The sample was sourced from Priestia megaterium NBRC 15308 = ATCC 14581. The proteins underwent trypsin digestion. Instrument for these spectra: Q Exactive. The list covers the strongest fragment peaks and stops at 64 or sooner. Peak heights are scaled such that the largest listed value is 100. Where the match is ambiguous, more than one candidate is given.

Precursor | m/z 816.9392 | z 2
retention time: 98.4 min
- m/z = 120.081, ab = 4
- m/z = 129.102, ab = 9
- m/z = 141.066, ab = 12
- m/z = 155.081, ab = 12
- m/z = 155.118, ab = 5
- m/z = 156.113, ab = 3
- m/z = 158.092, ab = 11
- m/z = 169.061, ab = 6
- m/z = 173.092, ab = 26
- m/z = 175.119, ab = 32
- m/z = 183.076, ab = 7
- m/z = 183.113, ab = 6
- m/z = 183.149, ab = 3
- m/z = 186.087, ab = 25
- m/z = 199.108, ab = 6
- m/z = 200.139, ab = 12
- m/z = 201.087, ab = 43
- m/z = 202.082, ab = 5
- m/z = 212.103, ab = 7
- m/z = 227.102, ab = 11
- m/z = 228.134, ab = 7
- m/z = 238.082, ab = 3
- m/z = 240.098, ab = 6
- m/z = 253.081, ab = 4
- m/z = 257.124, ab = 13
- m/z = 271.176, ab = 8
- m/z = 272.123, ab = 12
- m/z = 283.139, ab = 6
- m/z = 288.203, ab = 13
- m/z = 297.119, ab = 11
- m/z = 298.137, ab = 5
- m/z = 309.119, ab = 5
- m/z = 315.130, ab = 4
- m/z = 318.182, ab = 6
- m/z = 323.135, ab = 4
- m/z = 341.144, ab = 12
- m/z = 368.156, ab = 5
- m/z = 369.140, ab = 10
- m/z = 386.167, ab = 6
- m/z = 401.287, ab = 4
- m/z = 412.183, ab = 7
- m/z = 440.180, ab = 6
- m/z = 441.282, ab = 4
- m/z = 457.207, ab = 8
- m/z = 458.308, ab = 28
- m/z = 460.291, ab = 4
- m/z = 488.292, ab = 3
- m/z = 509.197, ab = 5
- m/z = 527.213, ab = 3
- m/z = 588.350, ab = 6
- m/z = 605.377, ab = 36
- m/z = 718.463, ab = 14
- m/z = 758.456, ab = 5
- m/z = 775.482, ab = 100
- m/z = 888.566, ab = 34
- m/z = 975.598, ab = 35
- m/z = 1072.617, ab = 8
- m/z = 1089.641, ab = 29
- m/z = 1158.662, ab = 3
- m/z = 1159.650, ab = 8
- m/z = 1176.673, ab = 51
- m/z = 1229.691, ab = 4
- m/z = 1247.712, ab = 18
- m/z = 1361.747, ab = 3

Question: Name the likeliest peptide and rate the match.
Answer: {"AEANASNSIGLFGLLR": "near certain, 99%"}

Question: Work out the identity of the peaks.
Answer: 120.081 (F immonium), 158.092 (y1-NH3), 173.092 (a2), 175.119 (y1), 183.076 (b2-H2O), 186.087 (int(AN)), 201.087 (b2), 202.082 (int(SN)), 257.124 (int(ANA)), 271.176 (y2-NH3), 272.123 (b3), 288.203 (y2), 297.119 (int(EAN-H2O)), 315.130 (int(EAN)), 318.182 (int(GLF)), 368.156 (b4-H2O), 369.140 (b4-NH3), 386.167 (b4), 401.287 (y3), 440.180 (b5-NH3), 441.282 (y4-NH3), 457.207 (b5), 458.308 (y4), 527.213 (b6-NH3), 588.350 (y5-NH3), 605.377 (y5), 718.463 (y6), 758.456 (y7-NH3), 775.482 (y7), 888.566 (y8), 975.598 (y9), 1072.617 (y10-NH3), 1089.641 (y10), 1158.662 (y11-H2O), 1159.650 (y11-NH3), 1176.673 (y11), 1229.691 (y12-H2O), 1247.712 (y12), 1361.747 (y13)

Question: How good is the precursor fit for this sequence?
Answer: The theoretical value, m/z 816.9388, yields a relative error of +0.4 ppm.

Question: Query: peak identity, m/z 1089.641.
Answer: The peak at m/z 1089.641 is y10: the last 10 residues (NSIGLFGLLR), charge 1+.

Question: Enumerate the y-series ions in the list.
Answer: y1, y2, y3, y4, y5, y6, y7, y8, y9, y10, y11, y12 and y13.